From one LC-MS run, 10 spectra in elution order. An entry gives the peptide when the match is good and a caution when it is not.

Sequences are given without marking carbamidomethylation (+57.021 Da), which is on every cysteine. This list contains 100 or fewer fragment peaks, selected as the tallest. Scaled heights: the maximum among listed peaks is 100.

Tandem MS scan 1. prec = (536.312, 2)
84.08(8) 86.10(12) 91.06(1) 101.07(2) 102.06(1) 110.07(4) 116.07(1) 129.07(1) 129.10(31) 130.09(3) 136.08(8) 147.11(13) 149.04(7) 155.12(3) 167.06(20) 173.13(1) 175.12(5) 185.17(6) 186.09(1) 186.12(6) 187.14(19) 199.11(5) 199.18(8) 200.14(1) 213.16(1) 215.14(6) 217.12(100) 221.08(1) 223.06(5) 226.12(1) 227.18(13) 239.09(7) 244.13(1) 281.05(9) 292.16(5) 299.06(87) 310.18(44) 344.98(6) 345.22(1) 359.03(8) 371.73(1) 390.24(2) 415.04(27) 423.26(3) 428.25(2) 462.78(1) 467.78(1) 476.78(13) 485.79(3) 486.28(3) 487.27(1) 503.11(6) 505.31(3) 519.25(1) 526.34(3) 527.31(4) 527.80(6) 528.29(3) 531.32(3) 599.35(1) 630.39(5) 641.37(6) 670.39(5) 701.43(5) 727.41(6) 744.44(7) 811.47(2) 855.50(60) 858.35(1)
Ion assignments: none made
Rank 1: no reliable match

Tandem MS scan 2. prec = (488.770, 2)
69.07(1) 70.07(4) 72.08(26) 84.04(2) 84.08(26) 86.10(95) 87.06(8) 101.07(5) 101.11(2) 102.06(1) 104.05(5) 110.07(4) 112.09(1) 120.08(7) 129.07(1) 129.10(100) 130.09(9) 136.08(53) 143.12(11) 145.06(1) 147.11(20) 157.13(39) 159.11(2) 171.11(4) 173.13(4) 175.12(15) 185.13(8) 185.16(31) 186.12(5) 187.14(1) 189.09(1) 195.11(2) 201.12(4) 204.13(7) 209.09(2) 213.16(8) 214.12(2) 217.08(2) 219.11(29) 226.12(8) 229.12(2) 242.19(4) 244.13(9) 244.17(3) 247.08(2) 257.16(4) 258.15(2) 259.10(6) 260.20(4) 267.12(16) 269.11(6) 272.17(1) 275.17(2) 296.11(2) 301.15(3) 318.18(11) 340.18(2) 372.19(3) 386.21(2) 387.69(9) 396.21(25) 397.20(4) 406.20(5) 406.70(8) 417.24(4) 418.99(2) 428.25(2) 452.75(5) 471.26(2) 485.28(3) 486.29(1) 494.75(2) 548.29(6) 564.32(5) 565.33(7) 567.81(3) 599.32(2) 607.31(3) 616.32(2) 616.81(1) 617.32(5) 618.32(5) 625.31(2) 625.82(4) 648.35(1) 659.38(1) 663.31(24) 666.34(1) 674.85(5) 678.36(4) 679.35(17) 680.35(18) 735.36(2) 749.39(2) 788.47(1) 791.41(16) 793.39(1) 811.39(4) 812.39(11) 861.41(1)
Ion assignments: none made
Rank 1: no peptide assigned

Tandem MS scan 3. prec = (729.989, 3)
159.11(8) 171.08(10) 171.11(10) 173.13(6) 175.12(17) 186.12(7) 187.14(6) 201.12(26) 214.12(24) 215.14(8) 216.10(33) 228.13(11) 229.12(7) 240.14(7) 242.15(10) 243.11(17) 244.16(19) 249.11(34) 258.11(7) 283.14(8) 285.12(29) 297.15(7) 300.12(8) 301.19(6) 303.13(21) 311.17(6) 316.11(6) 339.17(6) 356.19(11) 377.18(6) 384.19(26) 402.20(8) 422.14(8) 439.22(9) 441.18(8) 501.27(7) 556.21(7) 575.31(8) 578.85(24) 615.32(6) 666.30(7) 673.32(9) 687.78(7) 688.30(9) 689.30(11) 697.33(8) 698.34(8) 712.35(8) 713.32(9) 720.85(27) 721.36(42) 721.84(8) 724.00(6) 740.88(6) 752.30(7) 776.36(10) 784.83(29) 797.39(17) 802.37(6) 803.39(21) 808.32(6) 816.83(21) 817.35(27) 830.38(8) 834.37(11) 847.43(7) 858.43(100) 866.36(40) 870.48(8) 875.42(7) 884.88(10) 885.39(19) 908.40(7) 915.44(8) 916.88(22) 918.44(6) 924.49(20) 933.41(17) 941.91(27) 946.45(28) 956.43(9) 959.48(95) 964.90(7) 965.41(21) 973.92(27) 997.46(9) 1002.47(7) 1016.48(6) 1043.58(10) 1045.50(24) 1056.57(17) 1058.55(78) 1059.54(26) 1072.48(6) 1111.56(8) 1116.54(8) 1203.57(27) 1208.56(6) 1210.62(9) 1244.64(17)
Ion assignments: 441.18 = y3 +M[Oxidation]M[Oxidation]K; 556.21 = y4 +D; 687.78 = y11++; 752.30 = y12++ +E; 816.83 = y13++ +E; 866.36 = y14++ +V; 916.88 = y15++ +T; 973.92 = y16++ +N; 242.15 = b3 +AGI; 356.19 = b4 +N; 377.18 = y3-CH4SO; 784.83 = y13-CH4SO++; 808.32 = y13-NH3++; 884.88 = y15-CH4SO++; 941.91 = y16-CH4SO++; 964.90 = y16-H2O++; 339.17 = b4-NH3; 439.22 = b5-H2O; 885.39 = y15-CH4SO++ 13C
Rank 1: AGINTVEELCNKTSDDM[Oxidation]M[Oxidation]K
Confidence: 90%
Lower-ranked matches: none
Modifications: oxidation on M17 and oxidation on M18 | Formula: C86H146N24O36S3 | Theoretical neutral mass: 2186.9494 Da

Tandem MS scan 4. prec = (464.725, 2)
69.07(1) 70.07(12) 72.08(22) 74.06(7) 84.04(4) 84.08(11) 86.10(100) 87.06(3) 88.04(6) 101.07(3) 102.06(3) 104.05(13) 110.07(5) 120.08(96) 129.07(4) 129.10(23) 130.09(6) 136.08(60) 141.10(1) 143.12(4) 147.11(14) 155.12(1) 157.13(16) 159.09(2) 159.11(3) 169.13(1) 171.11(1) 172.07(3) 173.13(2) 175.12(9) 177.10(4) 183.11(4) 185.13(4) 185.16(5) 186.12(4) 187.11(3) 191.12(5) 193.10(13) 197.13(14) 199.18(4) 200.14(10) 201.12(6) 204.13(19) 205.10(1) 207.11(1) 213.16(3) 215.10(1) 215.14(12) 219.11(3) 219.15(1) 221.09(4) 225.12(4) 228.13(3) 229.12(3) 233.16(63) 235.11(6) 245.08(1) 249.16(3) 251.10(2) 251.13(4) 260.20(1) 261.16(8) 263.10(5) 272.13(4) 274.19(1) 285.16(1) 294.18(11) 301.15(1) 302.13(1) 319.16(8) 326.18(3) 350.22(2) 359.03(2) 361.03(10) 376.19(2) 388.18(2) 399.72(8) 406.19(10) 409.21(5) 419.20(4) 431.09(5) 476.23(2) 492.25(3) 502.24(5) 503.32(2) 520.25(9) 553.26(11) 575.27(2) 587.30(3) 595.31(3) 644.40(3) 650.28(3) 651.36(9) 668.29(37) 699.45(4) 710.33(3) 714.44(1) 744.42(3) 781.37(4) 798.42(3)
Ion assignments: 147.11 = y1 +K; 204.13 = y2 +G; 319.16 = y3 +D; 406.19 = y4 +S; 553.26 = y5 +F; 668.29 = y6 +D; 781.37 = y7 +I; 261.16 = b2 +FI; 376.19 = b3 +D; 129.10 = y1-H2O; 130.09 = y1-NH3; 186.12 = y2-H2O; 187.11 = y2-NH3; 301.15 = y3-H2O; 302.13 = y3-NH3; 388.18 = y4-H2O; 650.28 = y6-H2O; 233.16 = a2; 201.12 = internal ID-CO; 207.11 = internal FS-CO; 229.12 = internal ID; 235.11 = internal FS; 263.10 = internal DF; 84.08 = immonium K-NH3; 86.10 = immonium L/I; 88.04 = immonium D; 120.08 = immonium F
Rank 1: FIDFSDGK
Confidence: 98%
Lower-ranked matches: none
Modifications: none | Formula: C43H61N9O14 | Theoretical neutral mass: 927.4338 Da

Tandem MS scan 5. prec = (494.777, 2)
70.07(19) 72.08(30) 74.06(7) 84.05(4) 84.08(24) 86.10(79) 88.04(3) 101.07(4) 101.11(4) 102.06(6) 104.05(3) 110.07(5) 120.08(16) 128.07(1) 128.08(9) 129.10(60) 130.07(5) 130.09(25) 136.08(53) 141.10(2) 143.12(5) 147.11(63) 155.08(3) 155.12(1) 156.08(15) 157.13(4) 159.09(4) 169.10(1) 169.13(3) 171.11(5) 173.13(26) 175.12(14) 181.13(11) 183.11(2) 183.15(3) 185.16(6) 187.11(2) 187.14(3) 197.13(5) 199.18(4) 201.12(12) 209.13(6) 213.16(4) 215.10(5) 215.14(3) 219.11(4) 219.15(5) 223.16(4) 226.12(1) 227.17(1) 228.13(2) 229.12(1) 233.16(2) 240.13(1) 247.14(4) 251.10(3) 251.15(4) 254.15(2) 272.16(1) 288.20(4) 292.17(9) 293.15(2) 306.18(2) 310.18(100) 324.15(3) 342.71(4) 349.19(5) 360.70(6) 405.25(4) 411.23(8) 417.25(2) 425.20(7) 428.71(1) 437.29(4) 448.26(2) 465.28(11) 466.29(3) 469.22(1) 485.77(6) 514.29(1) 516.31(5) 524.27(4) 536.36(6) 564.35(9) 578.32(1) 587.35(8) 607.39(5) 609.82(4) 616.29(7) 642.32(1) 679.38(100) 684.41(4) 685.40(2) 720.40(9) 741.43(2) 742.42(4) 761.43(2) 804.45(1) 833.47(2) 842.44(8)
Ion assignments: none made
Rank 1: unidentified

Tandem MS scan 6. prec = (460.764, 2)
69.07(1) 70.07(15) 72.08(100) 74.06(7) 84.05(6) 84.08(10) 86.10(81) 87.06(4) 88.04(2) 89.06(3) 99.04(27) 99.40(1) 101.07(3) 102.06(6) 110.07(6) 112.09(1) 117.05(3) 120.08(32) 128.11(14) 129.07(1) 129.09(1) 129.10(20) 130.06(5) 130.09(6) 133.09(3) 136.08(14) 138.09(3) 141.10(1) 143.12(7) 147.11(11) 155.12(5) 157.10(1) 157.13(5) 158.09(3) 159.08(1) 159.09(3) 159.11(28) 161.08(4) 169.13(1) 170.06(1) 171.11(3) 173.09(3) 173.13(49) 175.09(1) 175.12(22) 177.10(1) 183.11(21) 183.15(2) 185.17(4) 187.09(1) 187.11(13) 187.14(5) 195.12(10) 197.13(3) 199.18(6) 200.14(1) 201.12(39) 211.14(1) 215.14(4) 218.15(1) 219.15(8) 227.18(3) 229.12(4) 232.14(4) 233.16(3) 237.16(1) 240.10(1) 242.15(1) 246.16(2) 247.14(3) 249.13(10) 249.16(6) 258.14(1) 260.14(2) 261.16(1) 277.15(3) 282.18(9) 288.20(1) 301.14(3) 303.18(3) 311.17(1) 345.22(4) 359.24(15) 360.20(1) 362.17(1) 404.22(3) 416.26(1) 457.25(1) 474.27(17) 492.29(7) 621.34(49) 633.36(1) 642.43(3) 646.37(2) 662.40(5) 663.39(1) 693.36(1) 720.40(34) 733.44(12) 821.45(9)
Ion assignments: 175.12 = y1 +R; 246.16 = y2 +A; 359.24 = y3 +L; 474.27 = y4 +D; 621.34 = y5 +F; 311.17 = y5++; 720.40 = y6 +V; 821.45 = y7 +T; 201.12 = b2 +VT; 158.09 = y1-NH3; 183.11 = b2-H2O; 282.18 = b3-H2O; 173.13 = a2; 219.15 = internal VF-CO; 229.12 = internal DL; 247.14 = internal VF; 362.17 = internal VFD; 72.08 = immonium V; 74.06 = immonium T; 86.10 = immonium L/I; 88.04 = immonium D; 112.09 = immonium R-NH3; 120.08 = immonium F
Rank 1: VTVFDLAR
Confidence: 99%
Lower-ranked matches: none
Modifications: none | Formula: C42H69N11O12 | Theoretical neutral mass: 919.5127 Da

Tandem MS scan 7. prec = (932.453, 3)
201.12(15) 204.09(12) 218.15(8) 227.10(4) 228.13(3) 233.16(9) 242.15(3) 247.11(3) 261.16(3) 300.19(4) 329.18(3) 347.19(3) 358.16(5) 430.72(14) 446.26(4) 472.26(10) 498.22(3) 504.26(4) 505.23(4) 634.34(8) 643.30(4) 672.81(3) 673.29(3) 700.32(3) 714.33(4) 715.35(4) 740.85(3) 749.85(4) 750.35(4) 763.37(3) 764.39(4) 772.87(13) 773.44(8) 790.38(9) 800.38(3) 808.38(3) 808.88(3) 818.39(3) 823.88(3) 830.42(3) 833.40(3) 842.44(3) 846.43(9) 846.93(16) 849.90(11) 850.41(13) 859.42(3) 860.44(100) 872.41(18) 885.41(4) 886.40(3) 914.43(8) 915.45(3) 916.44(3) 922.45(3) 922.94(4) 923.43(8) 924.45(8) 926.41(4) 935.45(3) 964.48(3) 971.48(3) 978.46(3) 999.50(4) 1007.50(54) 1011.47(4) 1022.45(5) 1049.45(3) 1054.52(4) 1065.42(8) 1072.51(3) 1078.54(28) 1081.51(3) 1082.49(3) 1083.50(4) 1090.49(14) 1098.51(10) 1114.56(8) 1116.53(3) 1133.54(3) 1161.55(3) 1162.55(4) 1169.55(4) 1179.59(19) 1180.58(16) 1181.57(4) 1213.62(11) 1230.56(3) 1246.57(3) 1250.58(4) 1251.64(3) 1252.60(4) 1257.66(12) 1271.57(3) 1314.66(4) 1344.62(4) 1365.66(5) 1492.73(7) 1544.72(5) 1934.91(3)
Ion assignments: none made
Rank 1: unassigned

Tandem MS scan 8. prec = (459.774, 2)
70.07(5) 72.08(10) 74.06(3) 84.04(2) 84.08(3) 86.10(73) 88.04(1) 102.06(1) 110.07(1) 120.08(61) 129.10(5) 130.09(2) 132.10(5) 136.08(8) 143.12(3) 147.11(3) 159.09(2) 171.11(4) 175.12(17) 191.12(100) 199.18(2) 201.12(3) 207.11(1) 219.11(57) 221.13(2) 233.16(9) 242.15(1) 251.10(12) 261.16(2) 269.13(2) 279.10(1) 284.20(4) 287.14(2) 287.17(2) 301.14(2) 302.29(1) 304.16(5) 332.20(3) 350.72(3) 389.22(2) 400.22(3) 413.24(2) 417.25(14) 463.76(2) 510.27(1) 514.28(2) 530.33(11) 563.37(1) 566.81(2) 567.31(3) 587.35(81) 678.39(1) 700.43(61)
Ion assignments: none made
Rank 1: none found

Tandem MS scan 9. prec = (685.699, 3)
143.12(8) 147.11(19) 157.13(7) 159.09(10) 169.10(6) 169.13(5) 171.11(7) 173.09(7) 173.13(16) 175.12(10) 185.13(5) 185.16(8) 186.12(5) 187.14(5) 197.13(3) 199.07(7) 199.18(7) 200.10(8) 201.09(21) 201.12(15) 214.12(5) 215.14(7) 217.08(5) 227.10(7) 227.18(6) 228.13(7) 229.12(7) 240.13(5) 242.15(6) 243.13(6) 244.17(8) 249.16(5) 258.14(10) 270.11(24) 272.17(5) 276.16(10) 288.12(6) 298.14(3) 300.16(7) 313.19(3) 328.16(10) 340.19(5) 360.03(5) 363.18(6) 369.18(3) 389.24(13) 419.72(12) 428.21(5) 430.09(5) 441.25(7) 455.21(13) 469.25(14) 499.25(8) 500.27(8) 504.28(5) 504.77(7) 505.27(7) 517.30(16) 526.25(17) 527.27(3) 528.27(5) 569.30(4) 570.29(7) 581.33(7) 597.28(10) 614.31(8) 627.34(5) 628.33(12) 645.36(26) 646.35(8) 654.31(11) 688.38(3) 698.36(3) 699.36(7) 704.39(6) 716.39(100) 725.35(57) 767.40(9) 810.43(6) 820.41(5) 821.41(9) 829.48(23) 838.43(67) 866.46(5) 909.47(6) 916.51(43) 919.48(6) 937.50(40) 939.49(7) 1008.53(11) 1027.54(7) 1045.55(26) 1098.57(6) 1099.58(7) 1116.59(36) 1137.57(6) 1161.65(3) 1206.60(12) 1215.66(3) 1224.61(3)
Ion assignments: none made
Rank 1: no confident match

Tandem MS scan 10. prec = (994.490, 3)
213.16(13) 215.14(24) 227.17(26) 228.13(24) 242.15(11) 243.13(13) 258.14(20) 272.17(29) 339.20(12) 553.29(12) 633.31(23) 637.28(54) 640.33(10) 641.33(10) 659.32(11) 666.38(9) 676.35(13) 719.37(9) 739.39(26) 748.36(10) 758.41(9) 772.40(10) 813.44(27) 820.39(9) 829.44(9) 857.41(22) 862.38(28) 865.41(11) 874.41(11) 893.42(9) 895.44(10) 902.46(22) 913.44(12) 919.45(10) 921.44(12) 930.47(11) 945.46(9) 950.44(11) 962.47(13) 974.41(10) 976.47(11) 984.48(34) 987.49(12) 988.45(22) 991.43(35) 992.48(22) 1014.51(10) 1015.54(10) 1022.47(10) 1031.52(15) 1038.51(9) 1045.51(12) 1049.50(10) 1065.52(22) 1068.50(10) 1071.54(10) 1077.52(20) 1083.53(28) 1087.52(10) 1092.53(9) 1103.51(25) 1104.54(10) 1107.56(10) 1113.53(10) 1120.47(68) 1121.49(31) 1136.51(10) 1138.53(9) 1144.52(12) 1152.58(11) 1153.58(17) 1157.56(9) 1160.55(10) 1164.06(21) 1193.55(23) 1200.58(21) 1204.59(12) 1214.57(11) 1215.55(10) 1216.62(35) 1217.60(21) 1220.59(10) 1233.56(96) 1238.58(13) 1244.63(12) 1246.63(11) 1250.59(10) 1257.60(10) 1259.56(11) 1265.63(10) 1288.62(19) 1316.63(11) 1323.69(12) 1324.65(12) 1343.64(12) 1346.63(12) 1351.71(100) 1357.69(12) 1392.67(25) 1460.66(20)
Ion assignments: 633.31 = y5; 748.36 = y6 +D; 862.38 = y7 +N; 991.43 = y8 +E; 1120.47 = y9 +E; 1233.56 = y10 +L; 1346.63 = y11 +I; 1460.66 = y12 +N; 1031.52 = y17++; 258.14 = b3 +SIG; 1083.53 = b10; 974.41 = y8-NH3; 1215.55 = y10-H2O; 1022.47 = y17-H2O++; 1153.58 = y19-H2O++; 339.20 = b4-H2O; 640.33 = b7-H2O; 739.39 = b8-H2O; 902.46 = b9-H2O; 1065.52 = b10-H2O; 553.29 = internal PVLEN; 666.38 = internal PVLENI
Rank 1: SIGVTEAVYYPVLENILEENDTLEDR
Confidence: 90%
Lower-ranked matches: none
Modifications: none | Formula: C131H205N31O48 | Theoretical neutral mass: 2980.4553 Da

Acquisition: Digestion enzyme: trypsin.